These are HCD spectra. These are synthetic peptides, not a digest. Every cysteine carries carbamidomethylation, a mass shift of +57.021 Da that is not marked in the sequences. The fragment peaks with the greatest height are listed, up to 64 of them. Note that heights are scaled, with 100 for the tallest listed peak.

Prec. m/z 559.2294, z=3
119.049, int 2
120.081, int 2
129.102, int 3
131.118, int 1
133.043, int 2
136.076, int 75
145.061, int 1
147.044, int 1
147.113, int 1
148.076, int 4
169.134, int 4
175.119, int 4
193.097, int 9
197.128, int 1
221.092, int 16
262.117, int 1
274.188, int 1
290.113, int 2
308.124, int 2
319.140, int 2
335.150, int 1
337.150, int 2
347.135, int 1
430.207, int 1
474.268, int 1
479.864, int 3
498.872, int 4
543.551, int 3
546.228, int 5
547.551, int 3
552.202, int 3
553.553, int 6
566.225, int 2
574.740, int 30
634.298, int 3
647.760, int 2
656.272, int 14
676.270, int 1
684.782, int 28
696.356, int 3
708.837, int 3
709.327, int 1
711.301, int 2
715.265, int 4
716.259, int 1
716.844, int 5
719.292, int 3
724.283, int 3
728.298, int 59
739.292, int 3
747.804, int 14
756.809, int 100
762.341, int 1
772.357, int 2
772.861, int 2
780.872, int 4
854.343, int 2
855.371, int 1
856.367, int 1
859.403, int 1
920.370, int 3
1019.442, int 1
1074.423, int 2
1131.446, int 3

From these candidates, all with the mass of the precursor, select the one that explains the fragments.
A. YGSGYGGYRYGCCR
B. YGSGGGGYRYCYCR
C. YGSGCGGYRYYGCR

YGSGYGGYRYGCCR (A).

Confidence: very high
Labelled peaks: 175.12 = y1 +R | 335.15 = y2 +C | 552.20 = y4 +GC | 715.27 = y5 +Y | 546.23 = y8++ +GYR | 574.74 = y9++ +G | 656.27 = y10++ +Y | 684.78 = y11++ +G | 728.30 = y12++ +S | 756.81 = y13++ +G | 221.09 = b2 +YG | 308.12 = b3 +S | 854.34 = y6-NH3 | 1074.42 = y8-NH3 | 1131.45 = y9-NH3 | 566.23 = y9-NH3++ | 647.76 = y10-NH3++ | 676.27 = y11-NH3++ | 719.29 = y12-H2O++ | 747.80 = y13-H2O++ | 290.11 = b3-H2O | 347.14 = b4-H2O | 193.10 = a2 | 553.55 = prec-NH3+++ | 145.06 = internal GS | 133.04 = immonium C(cam) | 136.08 = immonium Y